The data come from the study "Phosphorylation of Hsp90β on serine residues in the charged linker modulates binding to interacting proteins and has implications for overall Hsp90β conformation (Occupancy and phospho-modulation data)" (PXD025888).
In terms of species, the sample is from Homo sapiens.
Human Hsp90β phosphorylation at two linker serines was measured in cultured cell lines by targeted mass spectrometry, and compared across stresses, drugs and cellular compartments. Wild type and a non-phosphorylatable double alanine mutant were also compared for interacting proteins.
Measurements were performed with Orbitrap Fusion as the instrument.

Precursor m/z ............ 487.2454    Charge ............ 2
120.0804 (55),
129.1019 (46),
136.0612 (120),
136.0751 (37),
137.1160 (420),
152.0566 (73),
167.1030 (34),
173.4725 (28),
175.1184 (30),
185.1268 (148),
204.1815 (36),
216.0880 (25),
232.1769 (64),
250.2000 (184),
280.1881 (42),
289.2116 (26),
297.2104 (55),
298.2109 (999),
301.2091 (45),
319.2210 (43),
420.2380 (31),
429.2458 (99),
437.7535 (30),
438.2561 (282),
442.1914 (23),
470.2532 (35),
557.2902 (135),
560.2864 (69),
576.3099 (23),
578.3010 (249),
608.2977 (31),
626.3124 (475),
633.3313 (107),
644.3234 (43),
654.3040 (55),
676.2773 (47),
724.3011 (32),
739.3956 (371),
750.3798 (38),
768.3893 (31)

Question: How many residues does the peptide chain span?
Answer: Its length is 8 residues.

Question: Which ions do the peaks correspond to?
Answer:
185.1268: y1
298.2109: y2
557.2902: y5
250.2000: b2
676.2773: b6
626.3124: y6-H3PO4
739.3956: y7-H3PO4
319.2210: b3-H3PO4
578.3010: b6-H3PO4
438.2561: parent-H3PO4^2

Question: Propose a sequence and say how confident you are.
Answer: K(+8)LS(ph)SGDLR(+10)
Match probability: 0.98

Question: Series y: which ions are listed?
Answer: y1, y2 and y5.

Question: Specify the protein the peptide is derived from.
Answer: Pleckstrin homology-like domain family B member 1 (PHLDB1, Q86UU1), residues 561 to 568.

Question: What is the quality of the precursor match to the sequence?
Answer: The m/z should be 487.2453 in theory, so the error is +0.2 ppm.

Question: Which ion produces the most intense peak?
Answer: The signal at m/z 298.2109 is annotated y2: the last 2 residues (LR), charge 1+.